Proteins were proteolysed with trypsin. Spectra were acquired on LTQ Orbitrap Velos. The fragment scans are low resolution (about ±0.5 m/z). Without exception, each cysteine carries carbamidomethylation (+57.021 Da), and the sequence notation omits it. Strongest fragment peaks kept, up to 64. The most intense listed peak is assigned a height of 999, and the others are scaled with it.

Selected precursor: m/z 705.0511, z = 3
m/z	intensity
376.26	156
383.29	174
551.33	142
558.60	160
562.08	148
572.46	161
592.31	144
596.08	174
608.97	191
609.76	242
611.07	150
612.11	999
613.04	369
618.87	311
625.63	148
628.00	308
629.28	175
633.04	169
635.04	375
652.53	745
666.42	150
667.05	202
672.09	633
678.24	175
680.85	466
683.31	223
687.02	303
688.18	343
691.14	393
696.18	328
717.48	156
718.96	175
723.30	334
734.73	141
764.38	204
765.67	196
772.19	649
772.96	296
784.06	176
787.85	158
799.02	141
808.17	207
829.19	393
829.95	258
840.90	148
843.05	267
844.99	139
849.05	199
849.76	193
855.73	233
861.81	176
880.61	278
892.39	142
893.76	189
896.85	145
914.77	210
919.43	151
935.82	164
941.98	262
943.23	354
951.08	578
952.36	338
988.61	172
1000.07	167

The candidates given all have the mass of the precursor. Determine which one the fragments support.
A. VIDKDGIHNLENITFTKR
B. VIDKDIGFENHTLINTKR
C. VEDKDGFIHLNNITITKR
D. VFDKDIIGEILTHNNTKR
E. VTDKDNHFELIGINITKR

Candidate A: VIDKDGIHNLENITFTKR. Counting the matched b and y ions gives 11 for A, 8 for B, 6 for C, 2 for D and 4 for E.

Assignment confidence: 0.99
Peaks accounted for:
551.33 → y4
652.53 → y5
687.02 → y11²⁺
772.19 → y13²⁺
829.19 → y14²⁺
893.76 → y15²⁺
951.08 → y16²⁺
672.09 → y17³⁺
855.73 → b15²⁺